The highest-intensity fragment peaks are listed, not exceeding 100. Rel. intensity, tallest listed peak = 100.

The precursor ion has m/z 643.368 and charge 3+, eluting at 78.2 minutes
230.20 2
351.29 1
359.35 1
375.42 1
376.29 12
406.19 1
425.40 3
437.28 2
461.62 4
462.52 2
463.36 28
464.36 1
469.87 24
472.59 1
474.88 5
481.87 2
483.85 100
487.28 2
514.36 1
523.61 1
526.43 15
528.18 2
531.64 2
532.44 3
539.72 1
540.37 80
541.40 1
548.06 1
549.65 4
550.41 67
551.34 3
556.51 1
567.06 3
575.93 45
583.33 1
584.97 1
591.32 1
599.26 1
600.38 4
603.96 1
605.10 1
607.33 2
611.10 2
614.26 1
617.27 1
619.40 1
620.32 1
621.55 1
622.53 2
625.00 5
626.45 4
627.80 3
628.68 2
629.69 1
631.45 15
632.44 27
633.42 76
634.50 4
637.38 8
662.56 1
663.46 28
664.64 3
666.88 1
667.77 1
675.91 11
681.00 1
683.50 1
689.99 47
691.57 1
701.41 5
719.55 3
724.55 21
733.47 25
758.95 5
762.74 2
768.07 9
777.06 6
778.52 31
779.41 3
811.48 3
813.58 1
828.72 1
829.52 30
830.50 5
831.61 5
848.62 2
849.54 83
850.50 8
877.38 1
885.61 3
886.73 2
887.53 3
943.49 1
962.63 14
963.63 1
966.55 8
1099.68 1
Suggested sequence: [+229.1629]-EQITQHIADLSSK[+229.1629]
Posterior probability: 0.99
Intensity explained: 78%
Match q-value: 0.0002
Species: Homo sapiens
Precursor neutral mass: 1927.082 Da
Order not shown by the fragments: E1-I3
Ion assignments: 376.29 -> y1+; 463.36 -> y2+; 550.41 -> y3+; 663.46 -> y4+; 778.52 -> y5+; 849.54 -> y6+; 425.40 -> y6++; 962.63 -> y7+; 481.87 -> y7++; 600.38 -> b3+; 701.41 -> b4+; 829.52 -> b5+; 966.55 -> b6+; 483.85 -> b6++; 540.37 -> b7++; 575.93 -> b8++; 633.42 -> b9++; 689.99 -> b10++; 733.47 -> b11++; 532.44 -> y3-H2O+; 811.48 -> b5-H2O+; 474.88 -> b6-H2O++; 724.55 -> b11-H2O++; 768.07 -> b12-H2O++; 464.36 -> y2+ 13C; 551.34 -> y3+ 13C; 664.64 -> y4+ 13C; 779.41 -> y5+ 13C; 830.50 -> b5+ 13C; 850.50 -> y6+ 13C; 963.63 -> y7+ 13C

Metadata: The sample was sourced from Homo sapiens. Sample details: run type: fraction series; strain: Jurkat; material: cells; health: T-cell acute lymphoblastic leukemia cell line; time: 4 hours; tmt channels: vehicle (DMSO) x3, ALV1 1 µM, ALV2 1 µM; fraction: 15. Digestion of the proteins employed trypsin. Which instrument and fragmentation? Orbitrap Fusion Lumos and CID. Low-resolution MS/MS; allow 0.5 m/z on fragment masses.